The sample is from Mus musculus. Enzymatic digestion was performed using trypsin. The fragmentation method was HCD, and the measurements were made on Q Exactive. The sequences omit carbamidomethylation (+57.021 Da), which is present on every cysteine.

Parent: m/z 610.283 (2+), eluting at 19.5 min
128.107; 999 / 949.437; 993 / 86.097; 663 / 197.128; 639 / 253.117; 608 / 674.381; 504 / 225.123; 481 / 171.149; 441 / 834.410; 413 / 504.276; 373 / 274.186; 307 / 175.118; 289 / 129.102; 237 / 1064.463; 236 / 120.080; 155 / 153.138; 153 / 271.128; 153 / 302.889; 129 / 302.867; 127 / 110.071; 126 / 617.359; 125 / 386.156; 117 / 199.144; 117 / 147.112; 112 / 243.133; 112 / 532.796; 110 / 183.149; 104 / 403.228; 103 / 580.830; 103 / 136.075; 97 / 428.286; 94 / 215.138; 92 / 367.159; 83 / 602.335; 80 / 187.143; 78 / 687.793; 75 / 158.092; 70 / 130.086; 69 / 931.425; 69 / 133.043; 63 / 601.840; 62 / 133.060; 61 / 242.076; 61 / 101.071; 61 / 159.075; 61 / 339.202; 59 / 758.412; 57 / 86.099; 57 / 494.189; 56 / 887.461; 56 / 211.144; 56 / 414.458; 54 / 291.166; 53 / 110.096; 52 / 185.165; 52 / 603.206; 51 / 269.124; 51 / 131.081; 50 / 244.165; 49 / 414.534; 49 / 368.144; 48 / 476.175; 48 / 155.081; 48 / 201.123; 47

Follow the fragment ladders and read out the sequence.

With a charge of 2+, the precursor at m/z 610.283 amounts to 1218.551 Da as a neutral molecule.

For the y series, read from the C-terminus and start from water plus a proton (19.018):
y1 175.118: +156.100 = R
y2 274.186: +99.068 = V
y3 403.228: +129.042 = E
y4 504.276: +101.048 = T
y5 617.359: +113.083 = L/I
y6 674.381: +57.022 = G
y7 834.410: +160.029 = C(+57.02)
y8 949.437: +115.027 = D
y9 1064.463: +115.026 = D
What is left from the last y ion to MH+: 155.10 = L/I with the terminal +42.01

Reading from the N-terminal end, the b series starts at a proton (1.007):
b 271.128: +270.121 = a stretch of undetermined residues
b 386.156: +115.028 = D
b 603.206: +217.050 = a gap that may be C(+57.02) + G (this step gives no order)

The spectrum is assigned to [Acetyl]-LDDCGLTEVR, calculated mass 1218.555 Da. The steps do not tell L from I, so the letters chosen there are not shown by the ladders.

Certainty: 85%
Interpreted peaks: 86.097 [Imm-L/I]; 128.107 [a_1]; 133.043 [Imm-C(cam)]; 158.092 [y_1-NH3]; 175.118 [y_1]; 187.143 [int LT-CO]; 197.128 [int LT-H2O]; 215.138 [int LT]; 243.133 [a_2]; 253.117 [b_2-H2O]; 271.128 [b_2]; 274.186 [y_2]; 368.144 [b_3-H2O]; 386.156 [b_3]; 403.228 [y_3]; 504.276 [y_4]; 603.206 [b_5]; 617.359 [y_5]; 674.381 [y_6]; 834.410 [y_7]; 931.425 [y_8-H2O]; 949.437 [y_8]; 1064.463 [y_9]